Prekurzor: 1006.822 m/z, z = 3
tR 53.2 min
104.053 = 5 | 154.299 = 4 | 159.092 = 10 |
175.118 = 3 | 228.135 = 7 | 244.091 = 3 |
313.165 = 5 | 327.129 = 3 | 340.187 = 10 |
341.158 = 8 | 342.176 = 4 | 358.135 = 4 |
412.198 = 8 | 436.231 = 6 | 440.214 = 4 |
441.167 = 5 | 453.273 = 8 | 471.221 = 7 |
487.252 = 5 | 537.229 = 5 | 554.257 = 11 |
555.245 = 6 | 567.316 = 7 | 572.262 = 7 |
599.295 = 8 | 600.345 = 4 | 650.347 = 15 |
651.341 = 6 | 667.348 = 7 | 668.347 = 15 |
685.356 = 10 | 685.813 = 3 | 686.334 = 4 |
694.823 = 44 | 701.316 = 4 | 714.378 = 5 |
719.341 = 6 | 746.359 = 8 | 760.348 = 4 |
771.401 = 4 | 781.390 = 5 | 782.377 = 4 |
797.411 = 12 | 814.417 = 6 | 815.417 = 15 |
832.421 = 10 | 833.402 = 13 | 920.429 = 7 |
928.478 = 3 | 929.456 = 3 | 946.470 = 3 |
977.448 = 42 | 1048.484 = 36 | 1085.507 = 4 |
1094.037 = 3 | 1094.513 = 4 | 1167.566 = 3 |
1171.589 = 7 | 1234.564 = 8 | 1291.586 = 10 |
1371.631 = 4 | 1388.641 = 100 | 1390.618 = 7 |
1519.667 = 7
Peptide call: INNETIFPLELNTMPGWAGSSFYFNR
Confidence: firm, 99%
Molecular formula: C139H200N34O40S | Intensity explained: 75% | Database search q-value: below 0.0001 | Protein: Leucine--tRNA ligase (leuS, F0RDI9) | Position in protein: 545-570 | Neutral mass: 3017.444 Da | Order taken from the database: I1-N2, L9-E10, L11-T13, F24-N25
Marked peaks:
104.053 = 5 imm M | 154.299 = 4 unknown | 159.092 = 10 imm W |
175.118 = 3 y1 | 228.135 = 7 b2 | 244.091 = 3 unknown |
313.165 = 5 unknown | 327.129 = 3 unknown | 340.187 = 10 int PLE |
341.158 = 8 unknown | 342.176 = 4 b3 | 358.135 = 4 int NNE |
412.198 = 8 int PGWA | 436.231 = 6 y3 | 440.214 = 4 unknown |
441.167 = 5 unknown | 453.273 = 8 int PLEL | 471.221 = 7 b4 |
487.252 = 5 int FPLE | 537.229 = 5 unknown | 554.257 = 11 b5-H2O |
555.245 = 6 b5-NH3 | 567.316 = 7 int PLELN | 572.262 = 7 b5 |
599.295 = 8 y4 | 600.345 = 4 unknown | 650.347 = 15 unknown |
651.341 = 6 unknown | 667.348 = 7 b6-H2O | 668.347 = 15 unknown |
685.356 = 10 b6 | 685.813 = 3 y12-H2O++ | 686.334 = 4 unknown |
694.823 = 44 y12++ | 701.316 = 4 unknown | 714.378 = 5 unknown |
719.341 = 6 unknown | 746.359 = 8 y5 | 760.348 = 4 y13++ |
771.401 = 4 unknown | 781.390 = 5 unknown | 782.377 = 4 unknown |
797.411 = 12 unknown | 814.417 = 6 b7-H2O | 815.417 = 15 unknown |
832.421 = 10 b7 | 833.402 = 13 y6 | 920.429 = 7 y7 |
928.478 = 3 unknown | 929.456 = 3 b8 | 946.470 = 3 unknown |
977.448 = 42 y8 | 1048.484 = 36 y9 | 1085.507 = 4 y19-NH3++ |
1094.037 = 3 y19++ | 1094.513 = 4 unknown | 1167.566 = 3 y20++ |
1171.589 = 7 b10 | 1234.564 = 8 y10 | 1291.586 = 10 y11 |
1371.631 = 4 y12-NH3 | 1388.641 = 100 y12 | 1390.618 = 7 unknown |
1519.667 = 7 y13

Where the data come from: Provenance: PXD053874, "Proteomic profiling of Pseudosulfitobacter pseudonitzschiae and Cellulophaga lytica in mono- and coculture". Species listed for the study: Cellulophaga lytica and Pseudosulfitobacter pseudonitzschiae. Recorded for this sample: material: cells from agar colonies; medium: RMAR agar (1.2% agar). Protease for the digest: trypsin. MS/MS on Orbitrap Exploris 480, fragmentation by HCD.